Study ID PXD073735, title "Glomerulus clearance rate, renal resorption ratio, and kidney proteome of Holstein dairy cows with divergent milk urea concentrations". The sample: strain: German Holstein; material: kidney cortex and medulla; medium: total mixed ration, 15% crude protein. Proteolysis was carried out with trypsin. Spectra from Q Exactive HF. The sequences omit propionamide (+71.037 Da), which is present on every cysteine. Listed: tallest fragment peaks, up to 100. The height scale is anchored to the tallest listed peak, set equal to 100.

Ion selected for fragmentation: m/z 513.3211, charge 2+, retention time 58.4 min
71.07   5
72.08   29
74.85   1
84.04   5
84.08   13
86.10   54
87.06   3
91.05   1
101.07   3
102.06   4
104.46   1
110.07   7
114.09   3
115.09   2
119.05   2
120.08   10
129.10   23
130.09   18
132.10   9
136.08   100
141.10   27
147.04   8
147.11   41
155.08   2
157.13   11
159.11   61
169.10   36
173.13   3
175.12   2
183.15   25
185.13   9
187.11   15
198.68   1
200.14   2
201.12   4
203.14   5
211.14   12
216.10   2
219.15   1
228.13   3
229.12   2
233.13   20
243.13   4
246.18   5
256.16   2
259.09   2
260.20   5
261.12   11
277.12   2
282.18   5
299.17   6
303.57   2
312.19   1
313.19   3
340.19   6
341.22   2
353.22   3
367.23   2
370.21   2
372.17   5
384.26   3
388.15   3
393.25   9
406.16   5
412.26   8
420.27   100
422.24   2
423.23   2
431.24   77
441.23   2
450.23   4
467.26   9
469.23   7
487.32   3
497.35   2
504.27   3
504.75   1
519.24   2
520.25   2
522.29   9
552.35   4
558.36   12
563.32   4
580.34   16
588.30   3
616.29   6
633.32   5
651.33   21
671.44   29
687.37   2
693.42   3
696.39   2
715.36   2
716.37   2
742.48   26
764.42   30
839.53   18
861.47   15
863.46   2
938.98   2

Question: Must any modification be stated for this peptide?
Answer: The answer is no.

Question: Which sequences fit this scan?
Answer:
1. SVPALANIIK | very strong, 99%

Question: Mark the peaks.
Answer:
mz,ion
147.11,y1
260.20,y2
487.32,y4
558.36,y5
671.44,y6
742.48,y7
839.53,y8
420.27,y8++
187.11,b2
129.10,y1-H2O
130.09,y1-NH3
169.10,b2-H2O
159.11,a2
256.16,a3
157.13,int AL-CO
185.13,int AL
200.14,int NI-CO
228.13,int NI
282.18,int PAL
299.17,int LAN
341.22,int NII
353.22,int PALA
370.21,int ALAN
412.26,int LANI
467.26,int PALAN
580.34,int PALANI
72.08,immonium V
84.08,immonium K-NH3
86.10,immonium L/I
87.06,immonium N
Looks chimeric with: YPLEEFVK (2+), giving y2 246.18, b2 261.12, y3 393.25, y4 522.29, y5 651.33, y6 764.42, y7 861.47